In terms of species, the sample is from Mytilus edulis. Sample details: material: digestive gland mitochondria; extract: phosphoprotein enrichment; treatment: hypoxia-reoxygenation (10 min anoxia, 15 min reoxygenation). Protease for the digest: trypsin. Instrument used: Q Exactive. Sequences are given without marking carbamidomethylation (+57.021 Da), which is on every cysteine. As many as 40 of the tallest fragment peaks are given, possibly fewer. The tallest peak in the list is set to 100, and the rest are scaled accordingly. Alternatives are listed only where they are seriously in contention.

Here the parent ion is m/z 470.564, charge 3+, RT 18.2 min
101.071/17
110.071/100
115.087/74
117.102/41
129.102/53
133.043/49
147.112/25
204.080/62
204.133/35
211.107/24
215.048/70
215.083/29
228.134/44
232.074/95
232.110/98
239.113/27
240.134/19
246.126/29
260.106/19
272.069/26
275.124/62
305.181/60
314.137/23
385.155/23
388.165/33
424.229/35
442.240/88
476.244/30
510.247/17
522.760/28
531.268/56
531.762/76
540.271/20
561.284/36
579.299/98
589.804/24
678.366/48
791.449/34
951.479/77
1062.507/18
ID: ACVQCLVHHTGK
How sure: 0.99
Modifications: only the fixed ones; Monoisotopic mass: 1408.6704 Da; Cleavages seen: 10 of 11; From protein: Integrin beta (MEDL_31257, A0A8S3S6M3); Protein positions: 391-402; Organism: Mytilus edulis; Precursor neutral mass: 1408.670 Da
Assigned peaks: y1 147.112; y2 204.133; y3 305.181; y4 442.240; y5 579.299; y6 678.366; y7 791.449; y8 951.479; y8++ 476.244; y9++ 540.271; y10++ 589.804; b2 232.074; y1-H2O 129.102; y4-H2O 424.229; y5-H2O 561.284; y9-NH3 1062.507; y9-H2O++ 531.268; y9-NH3++ 531.762; a2 204.080; internal-VQ 228.134; internal-CV-CO 232.110; internal-HT 239.113; internal-CV 260.106; internal-HH 275.124; internal-CVQ 388.165; internal-CLVH 510.247; immonium Q 101.071; immonium H 110.071; immonium C(cam) 133.043